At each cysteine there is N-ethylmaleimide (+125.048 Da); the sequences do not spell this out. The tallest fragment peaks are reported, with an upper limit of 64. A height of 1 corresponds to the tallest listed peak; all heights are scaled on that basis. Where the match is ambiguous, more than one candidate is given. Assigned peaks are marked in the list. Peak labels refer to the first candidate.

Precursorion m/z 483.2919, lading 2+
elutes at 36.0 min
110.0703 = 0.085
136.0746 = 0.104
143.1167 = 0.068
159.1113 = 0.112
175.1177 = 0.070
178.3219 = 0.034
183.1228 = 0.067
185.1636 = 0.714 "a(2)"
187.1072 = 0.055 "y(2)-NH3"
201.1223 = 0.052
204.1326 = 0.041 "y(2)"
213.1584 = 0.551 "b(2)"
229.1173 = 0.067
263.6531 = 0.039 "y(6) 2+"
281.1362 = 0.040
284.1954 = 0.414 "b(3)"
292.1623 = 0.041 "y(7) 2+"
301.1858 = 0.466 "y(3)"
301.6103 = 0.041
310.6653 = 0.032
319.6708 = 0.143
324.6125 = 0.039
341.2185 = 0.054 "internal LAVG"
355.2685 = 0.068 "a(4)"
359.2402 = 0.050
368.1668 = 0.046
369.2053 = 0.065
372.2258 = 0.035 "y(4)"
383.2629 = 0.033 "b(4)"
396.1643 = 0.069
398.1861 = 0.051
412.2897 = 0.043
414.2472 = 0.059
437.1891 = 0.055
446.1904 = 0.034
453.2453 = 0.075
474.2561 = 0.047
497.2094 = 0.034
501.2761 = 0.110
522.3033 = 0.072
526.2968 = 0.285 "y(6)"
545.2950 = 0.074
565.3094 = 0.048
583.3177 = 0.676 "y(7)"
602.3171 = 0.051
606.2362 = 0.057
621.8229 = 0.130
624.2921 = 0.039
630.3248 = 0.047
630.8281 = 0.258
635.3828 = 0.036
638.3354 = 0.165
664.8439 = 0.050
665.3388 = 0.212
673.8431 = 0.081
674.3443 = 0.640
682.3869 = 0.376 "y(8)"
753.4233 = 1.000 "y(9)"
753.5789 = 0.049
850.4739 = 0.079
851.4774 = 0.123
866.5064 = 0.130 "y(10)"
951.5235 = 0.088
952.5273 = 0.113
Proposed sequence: VLAVGPGAPGK
Probability correct: 99%
Next best: none found
PTMs: none; Chemical formula: C44H76N12O12; Monoisotopic mass: 964.5706 Da; Precursor error: -1.4 ppm; Backbone bonds with an ion: 8 of 10; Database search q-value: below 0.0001; Residues whose order the peaks leave open: P6-G7, G10-K11

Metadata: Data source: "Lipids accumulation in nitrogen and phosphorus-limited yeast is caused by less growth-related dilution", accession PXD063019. Organisms in this study: Yarrowia lipolytica and Rhodotorula toruloides. Sample details: strain: IFO0880; material: cells; method: label-free data-dependent acquisition, Orbitrap Fusion Lumos. Digestion protease: trypsin. Spectra were acquired by HCD fragmentation.